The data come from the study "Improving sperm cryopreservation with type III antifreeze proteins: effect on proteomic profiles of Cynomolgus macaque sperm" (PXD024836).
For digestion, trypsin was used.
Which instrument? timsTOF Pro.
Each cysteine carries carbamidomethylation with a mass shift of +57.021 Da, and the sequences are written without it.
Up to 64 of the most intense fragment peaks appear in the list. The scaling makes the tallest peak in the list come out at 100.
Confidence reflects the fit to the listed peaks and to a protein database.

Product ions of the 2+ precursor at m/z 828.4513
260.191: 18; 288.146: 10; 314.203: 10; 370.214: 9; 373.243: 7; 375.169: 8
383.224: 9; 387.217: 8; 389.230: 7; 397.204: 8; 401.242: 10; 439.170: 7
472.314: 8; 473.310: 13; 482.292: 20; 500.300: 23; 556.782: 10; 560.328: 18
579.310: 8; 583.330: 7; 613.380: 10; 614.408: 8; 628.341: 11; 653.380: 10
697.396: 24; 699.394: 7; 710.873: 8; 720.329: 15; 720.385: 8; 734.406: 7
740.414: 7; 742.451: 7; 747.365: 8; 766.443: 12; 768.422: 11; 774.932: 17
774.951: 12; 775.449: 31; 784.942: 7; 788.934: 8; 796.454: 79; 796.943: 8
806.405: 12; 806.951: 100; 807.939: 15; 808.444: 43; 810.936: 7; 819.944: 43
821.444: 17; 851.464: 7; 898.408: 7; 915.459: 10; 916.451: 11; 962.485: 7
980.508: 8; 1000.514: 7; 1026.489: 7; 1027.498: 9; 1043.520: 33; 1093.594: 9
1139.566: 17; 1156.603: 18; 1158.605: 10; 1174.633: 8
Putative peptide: LSSLVIQM(ox)AHK(carb)EIK
Est. probability: 40%
Peak annotations:
260.191: 18 y2; 288.146: 10 unknown; 314.203: 10 unknown; 370.214: 9 unknown; 373.243: 7 a4; 375.169: 8 unknown
383.224: 9 b4-H2O; 387.217: 8 unknown; 389.230: 7 y3; 397.204: 8 unknown; 401.242: 10 b4; 439.170: 7 unknown
472.314: 8 unknown; 473.310: 13 unknown; 482.292: 20 b5-H2O; 500.300: 23 b5; 556.782: 10 unknown; 560.328: 18 y4
579.310: 8 unknown; 583.330: 7 unknown; 613.380: 10 b6; 614.408: 8 unknown; 628.341: 11 y10++; 653.380: 10 unknown
697.396: 24 y5; 699.394: 7 unknown; 710.873: 8 unknown; 720.329: 15 unknown; 720.385: 8 unknown; 734.406: 7 unknown
740.414: 7 unknown; 742.451: 7 unknown; 747.365: 8 unknown; 766.443: 12 unknown; 768.422: 11 y6; 774.932: 17 unknown
774.951: 12 unknown; 775.449: 31 unknown; 784.942: 7 unknown; 788.934: 8 unknown; 796.454: 79 precursor-CH4SO++; 796.943: 8 unknown
806.405: 12 unknown; 806.951: 100 unknown; 807.939: 15 unknown; 808.444: 43 unknown; 810.936: 7 unknown; 819.944: 43 precursor-NH3++
821.444: 17 unknown; 851.464: 7 y7-CH4SO; 898.408: 7 unknown; 915.459: 10 y7; 916.451: 11 unknown; 962.485: 7 unknown
980.508: 8 unknown; 1000.514: 7 unknown; 1026.489: 7 y8-NH3; 1027.498: 9 y8-NH3 isotope; 1043.520: 33 y8; 1093.594: 9 unknown
1139.566: 17 y9-NH3; 1156.603: 18 y9; 1158.605: 10 unknown; 1174.633: 8 unknown